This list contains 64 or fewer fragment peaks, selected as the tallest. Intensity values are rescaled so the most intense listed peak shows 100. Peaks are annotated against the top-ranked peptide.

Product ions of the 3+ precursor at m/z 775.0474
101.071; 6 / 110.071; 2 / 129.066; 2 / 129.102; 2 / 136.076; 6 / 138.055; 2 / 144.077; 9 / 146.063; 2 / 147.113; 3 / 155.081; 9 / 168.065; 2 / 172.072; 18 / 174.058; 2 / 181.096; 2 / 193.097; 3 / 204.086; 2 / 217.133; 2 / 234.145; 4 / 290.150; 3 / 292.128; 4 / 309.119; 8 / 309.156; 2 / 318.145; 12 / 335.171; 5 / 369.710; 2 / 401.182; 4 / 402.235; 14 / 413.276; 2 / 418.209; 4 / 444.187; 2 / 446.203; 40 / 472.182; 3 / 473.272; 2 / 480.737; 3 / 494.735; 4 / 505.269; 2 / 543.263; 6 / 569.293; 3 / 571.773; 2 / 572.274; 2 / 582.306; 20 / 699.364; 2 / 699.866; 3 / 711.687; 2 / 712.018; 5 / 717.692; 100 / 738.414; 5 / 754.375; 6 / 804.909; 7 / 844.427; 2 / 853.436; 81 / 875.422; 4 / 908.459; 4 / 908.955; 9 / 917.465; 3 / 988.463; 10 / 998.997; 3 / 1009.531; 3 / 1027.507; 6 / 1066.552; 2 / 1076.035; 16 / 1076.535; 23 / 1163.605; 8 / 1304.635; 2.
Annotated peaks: 147.113 (y1 +K); 234.145 (y2 +S); 402.235 (y4 +PA); 473.272 (y5 +A); 738.414 (y8 +PPA); 369.710 (y8(2+)); 1009.531 (y11 +PSS); 505.269 (y11(2+)); 1066.552 (y12 +G); 1163.605 (y13 +P); 582.306 (y13(2+)); 699.364 (y15(2+) +PH); 804.909 (y17(2+) +PN); 853.436 (y18(2+) +P); 917.465 (y19(2+) +Q); 998.997 (y20(2+) +Y); 1027.507 (y21(2+) +G); 1076.035 (y22(2+) +P); 717.692 (y22(3+)); 172.072 (b1 +(carb)-Q); 129.102 (y1-18); 844.427 (y18-18(2+)); 908.459 (y19-18(2+)); 908.955 (y19-17(2+)); 309.119 (b3-17); 472.182 (b4-17); 144.077 (a1); 155.081 (int. PG); 292.128 (int. YQ); 309.156 (int. PPN); 318.145 (int. PGY); 446.203 (int. PGYQ); 543.263 (int. PPNPH); 101.071 (immonium Q); 110.071 (immonium H); 136.076 (immonium Y); 699.866 (y15(2+) M+1); 1076.535 (y22(2+) M+1)
Top hit: (carb)-QPGYQPPNPHPGPSSPPAAPASK as its M+1 isotope (highly likely, 90%)
PTMs: carbamylation on the N-terminus
Elemental formula: C103H152N30O32
Calculated mass: 2321.1189 Da
Explained intensity: 84%
Bond coverage: 15 of 22
Measured neutral mass: 2322.120 Da (M+1 peak)
Residues the ladder does not order: P7-N8, P9-H10, P13-S15, P16-A18, P20-A21

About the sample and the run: Sample from Homo sapiens. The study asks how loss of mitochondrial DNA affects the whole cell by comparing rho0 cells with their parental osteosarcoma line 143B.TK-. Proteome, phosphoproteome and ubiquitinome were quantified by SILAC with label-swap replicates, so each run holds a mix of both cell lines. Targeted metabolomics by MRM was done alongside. Recorded for this sample: material: cells; strain: 143B.TK- and its rho0 derivative (mixed); method: SILAC labelling, Q Exactive; silac mix: rho0 cells versus parental 143B.TK- cells. Digestion was done with trypsin. Method used for fragmentation: HCD.